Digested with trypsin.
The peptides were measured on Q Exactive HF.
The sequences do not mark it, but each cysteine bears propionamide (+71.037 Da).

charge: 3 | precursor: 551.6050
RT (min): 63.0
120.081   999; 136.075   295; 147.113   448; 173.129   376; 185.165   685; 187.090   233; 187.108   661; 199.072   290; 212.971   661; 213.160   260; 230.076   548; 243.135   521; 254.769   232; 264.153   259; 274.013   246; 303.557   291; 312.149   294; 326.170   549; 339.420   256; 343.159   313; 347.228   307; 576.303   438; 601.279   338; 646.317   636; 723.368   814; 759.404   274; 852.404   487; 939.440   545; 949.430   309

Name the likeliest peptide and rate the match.
1. ETLEQLSEFNDSLK | near certain

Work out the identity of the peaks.
120.081 -> immonium F | 147.113 -> y1 | 230.076 -> internal ND | 243.135 -> internal LE | 326.170 -> b3-18 | 347.228 -> y3 | 576.303 -> y5 | 601.279 -> b5 | 646.317 -> y11-18^2 | 723.368 -> y6 | 852.404 -> y7 | 939.440 -> y8

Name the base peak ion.
The ion immonium F gives the peak at m/z 120.081; it corresponds to the immonium ion of phenylalanine.

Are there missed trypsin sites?
None present.

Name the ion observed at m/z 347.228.
m/z 347.228 is due to y3, that is, the last 3 residues (SLK), charge 1+.

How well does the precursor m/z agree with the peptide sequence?
Calculated m/z 551.6053 implies an error of -0.6 ppm.